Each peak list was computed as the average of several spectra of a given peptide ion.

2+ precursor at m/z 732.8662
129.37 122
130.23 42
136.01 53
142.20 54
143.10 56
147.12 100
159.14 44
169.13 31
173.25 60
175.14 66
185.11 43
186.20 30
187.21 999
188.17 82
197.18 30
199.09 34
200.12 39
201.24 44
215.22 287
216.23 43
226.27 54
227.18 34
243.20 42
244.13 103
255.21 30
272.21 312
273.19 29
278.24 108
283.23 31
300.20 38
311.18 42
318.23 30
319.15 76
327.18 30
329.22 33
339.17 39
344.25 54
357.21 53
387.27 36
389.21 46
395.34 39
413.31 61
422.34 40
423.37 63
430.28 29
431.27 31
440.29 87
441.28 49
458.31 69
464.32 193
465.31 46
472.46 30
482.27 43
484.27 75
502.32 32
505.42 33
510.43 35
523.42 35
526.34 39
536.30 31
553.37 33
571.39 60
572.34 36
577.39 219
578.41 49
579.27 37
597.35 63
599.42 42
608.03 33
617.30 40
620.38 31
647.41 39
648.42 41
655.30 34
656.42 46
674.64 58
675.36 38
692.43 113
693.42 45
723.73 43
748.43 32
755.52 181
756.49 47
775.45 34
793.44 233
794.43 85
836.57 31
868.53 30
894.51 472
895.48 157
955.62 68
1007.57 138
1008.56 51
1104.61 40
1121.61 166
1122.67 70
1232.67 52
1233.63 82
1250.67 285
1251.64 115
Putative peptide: TIENLTTDIGEMK [very strong, 99%]
Modified residues: none
Explained intensity: 60%
Bond coverage: 10 of 12
Fragment annotation:
m/z 147.12: y1
m/z 187.21: a2
m/z 197.18: b2-H2O
m/z 215.22: b2
m/z 278.24: y2
m/z 344.25: b3
m/z 389.21: y3-H2O
m/z 430.28: a4
m/z 440.29: b4-H2O
m/z 458.31: b4
m/z 464.32: y4
m/z 465.31: y4 M+1
m/z 553.37: b5-H2O
m/z 571.39: b5
m/z 577.39: y5
m/z 578.41: y5 M+1
m/z 655.30: b6-NH3
m/z 675.36: y6-NH3
m/z 692.43: y6
m/z 693.42: y6 M+1
m/z 755.52: b7-H2O
m/z 775.45: y7-H2O
m/z 793.44: y7
m/z 794.43: y7 M+1
m/z 894.51: y8
m/z 895.48: y8 M+1
m/z 1007.57: y9
m/z 1008.56: y9 M+1
m/z 1104.61: y10-NH3
m/z 1121.61: y10
m/z 1122.67: y10 M+1
m/z 1232.67: y11-H2O
m/z 1233.63: y11-NH3
m/z 1250.67: y11
m/z 1251.64: y11 M+1

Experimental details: Organism: Zea mays. The peptide ions were fragmented by HCD. Expect fragment mass errors of up to 0.5 m/z.